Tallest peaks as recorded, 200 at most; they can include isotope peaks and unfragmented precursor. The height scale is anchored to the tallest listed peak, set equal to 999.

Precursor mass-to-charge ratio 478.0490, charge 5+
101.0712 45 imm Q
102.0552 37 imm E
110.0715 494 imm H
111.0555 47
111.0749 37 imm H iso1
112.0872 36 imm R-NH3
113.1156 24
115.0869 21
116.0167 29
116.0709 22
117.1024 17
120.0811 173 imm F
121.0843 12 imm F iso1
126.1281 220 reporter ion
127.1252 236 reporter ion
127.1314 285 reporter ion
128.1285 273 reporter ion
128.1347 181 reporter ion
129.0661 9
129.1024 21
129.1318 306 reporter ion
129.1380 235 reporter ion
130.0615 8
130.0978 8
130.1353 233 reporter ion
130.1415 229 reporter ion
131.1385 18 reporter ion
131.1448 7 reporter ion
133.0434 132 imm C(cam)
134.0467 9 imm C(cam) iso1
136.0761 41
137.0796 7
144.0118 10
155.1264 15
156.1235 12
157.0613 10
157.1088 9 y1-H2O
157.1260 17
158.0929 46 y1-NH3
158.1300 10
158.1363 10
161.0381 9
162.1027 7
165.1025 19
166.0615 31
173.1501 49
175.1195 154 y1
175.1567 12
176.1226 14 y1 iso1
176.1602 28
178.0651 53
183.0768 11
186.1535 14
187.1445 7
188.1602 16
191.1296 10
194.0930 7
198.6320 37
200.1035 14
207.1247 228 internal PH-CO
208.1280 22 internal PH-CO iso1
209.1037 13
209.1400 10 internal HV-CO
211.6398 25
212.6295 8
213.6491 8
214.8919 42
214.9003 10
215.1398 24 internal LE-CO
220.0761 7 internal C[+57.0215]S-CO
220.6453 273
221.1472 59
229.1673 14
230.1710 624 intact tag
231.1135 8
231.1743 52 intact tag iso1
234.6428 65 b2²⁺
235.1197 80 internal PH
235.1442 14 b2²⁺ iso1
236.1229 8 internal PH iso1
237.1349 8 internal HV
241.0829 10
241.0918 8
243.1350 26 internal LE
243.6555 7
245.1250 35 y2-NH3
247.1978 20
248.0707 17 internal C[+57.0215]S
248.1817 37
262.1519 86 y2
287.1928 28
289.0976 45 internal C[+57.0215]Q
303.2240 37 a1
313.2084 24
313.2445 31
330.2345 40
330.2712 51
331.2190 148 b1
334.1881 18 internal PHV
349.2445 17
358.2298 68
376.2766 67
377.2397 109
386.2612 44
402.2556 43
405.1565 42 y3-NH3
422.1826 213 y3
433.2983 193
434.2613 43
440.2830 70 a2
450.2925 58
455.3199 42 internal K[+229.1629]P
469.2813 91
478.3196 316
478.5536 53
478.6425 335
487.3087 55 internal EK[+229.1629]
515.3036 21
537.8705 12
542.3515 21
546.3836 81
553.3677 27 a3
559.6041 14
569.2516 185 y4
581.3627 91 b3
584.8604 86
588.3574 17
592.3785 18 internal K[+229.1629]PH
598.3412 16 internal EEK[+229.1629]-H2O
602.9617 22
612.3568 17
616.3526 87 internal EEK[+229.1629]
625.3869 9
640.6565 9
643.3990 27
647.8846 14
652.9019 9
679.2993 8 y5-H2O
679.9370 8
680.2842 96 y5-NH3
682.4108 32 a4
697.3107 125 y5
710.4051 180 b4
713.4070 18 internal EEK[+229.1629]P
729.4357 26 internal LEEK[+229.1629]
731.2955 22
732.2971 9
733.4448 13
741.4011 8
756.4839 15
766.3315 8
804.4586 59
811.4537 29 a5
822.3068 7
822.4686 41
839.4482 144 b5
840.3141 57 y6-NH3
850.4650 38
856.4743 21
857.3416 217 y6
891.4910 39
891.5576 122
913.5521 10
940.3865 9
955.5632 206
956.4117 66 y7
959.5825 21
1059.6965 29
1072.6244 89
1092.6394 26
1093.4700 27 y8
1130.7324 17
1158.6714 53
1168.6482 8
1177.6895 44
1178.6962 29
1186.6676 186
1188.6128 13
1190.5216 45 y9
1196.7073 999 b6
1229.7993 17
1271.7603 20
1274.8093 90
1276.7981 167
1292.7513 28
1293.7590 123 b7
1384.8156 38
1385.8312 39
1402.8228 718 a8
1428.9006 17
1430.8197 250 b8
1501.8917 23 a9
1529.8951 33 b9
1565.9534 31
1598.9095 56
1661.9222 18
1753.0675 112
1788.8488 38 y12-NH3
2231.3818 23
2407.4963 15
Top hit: [+229.1629]-THLEEK[+229.1629]PHVC[+57.0215]QFC[+57.0215]SR 0.99
Matched intensity: 64%; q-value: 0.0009; From protein: Transcription factor E4F1 (E4F1, Q66K89); Position in protein: 540-554; Taxon: Homo sapiens; Observed mass: 2385.209 Da; Order not fixed by the main ion series: none

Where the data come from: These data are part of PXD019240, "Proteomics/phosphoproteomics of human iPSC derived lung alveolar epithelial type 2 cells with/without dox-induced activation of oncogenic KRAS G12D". Sample: Homo sapiens. Sample details: strain: iPSC line with NKX2-1 GFP and SFTPC tdTomato reporters; material: iPSC-derived alveolar epithelial type 2 cells; genotype: doxycycline-inducible KRAS G12D in AAVS1; extract: whole proteome; tmt mix: doxycycline vs vehicle. Peptides were produced with trypsin as the protease. The instrument used was Q Exactive HF-X. Fragment m/z values are singly charged equivalents where a charge could be assigned, and as recorded otherwise.